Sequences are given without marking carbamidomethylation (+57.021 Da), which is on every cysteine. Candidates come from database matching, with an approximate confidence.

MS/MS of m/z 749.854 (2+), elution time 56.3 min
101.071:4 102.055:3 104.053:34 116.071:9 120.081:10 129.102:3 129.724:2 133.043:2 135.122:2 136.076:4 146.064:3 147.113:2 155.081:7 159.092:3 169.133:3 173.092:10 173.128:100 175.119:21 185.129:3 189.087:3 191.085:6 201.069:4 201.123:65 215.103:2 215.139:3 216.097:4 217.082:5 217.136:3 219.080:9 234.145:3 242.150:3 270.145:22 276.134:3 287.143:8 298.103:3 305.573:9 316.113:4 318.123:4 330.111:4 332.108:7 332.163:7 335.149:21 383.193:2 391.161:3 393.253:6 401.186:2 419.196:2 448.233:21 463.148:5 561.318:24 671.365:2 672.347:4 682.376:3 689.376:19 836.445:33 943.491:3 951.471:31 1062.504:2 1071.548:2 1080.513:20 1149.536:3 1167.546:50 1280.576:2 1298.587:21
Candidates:
* SLMSEDFQLLCR (99%)
Molecular formula: C63H103N17O21S2; Share of listed intensity explained: 81%; Cleavages seen: 10 of 11; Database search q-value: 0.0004; Protein match: Melanotransferrin (Meltf, Q9R0R1); Protein's organism: Mus musculus; Stretches of unproven order: S1-L2
Peak identities: 101.071 = imm(Q), 102.055 = imm(E), 104.053 = imm(M), 120.081 = imm(F), 133.043 = imm(C(cam)), 173.128 = a2, 175.119 = y1, 189.087 = SE-CO internal, 191.085 = MS-CO internal, 201.069 = MS-H2O internal, 201.123 = b2, 217.082 = SE internal, 219.080 = MS internal, 242.150 = QL internal, 276.134 = FQ internal, 318.123 = y2-NH3, 332.108 = SED internal, 332.163 = b3, 335.149 = y2, 391.161 = DFQ internal, 401.186 = b4-H2O, 419.196 = b4, 448.233 = y3, 463.148 = MSED internal, 561.318 = y4, 672.347 = y5-NH3, 689.376 = y5, 836.445 = y6, 951.471 = y7, 1062.504 = y8-H2O, 1080.513 = y8, 1149.536 = y9-H2O, 1167.546 = y9, 1280.576 = y10-H2O, 1298.587 = y10

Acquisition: Sample source (organism): Mus musculus. Sample conditions: treatment: pulsed SILAC heavy lysine diet. Proteolysis was carried out with trypsin. The technique used to fragment the peptides was HCD.